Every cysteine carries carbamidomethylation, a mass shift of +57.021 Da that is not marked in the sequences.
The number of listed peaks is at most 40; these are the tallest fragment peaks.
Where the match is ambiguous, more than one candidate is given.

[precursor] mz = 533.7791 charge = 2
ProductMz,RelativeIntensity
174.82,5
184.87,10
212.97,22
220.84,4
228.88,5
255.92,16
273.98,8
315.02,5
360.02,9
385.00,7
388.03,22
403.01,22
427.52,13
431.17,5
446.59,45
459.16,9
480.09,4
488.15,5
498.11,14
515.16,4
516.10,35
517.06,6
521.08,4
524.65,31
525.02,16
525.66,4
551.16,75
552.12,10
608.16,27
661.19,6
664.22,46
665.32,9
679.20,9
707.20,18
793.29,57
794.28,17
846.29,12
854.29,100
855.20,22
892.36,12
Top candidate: SSVEIYNVR (confident)
Modified residues: none | Theoretical neutral mass: 1065.5455 Da | Mass error: -1.7 ppm | Share of listed intensity explained: 60% | Bond coverage: 5 of 8 | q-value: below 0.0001 | Precursor neutral mass: 1065.544 Da | Order not fixed by the main ion series: N7-R9
Peaks accounted for: 255.92 is b3-H2O+ | 273.98 is b3+ or y2+ | 385.00 is b4-H2O+ | 388.03 is y3+ | 403.01 is b4+ | 446.59 is y7++ | 488.15 is a5+ | 498.11 is b5-H2O+ | 516.10 is b5+ | 517.06 is b5+ isotope | 524.65 is parent-H2O++ | 551.16 is y4+ | 552.12 is y4+ isotope | 661.19 is b6-H2O+ | 664.22 is y5+ | 665.32 is y5+ isotope | 679.20 is b6+ | 793.29 is y6+ | 794.28 is y6+ isotope | 892.36 is y7+ or b8+

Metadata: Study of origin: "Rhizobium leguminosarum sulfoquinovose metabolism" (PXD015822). The analysed material came from Rhizobium cf. leguminosarum. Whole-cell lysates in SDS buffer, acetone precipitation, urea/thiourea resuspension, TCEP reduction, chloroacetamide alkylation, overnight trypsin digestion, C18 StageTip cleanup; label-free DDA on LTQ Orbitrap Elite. Sample details: material: whole cell lysate; treatment: sulfoquinovose. Cleavage enzyme: trypsin. Instrument = LTQ Orbitrap Elite; fragmentation = CID. Fragments were measured at unit resolution, so match them within 0.5 m/z.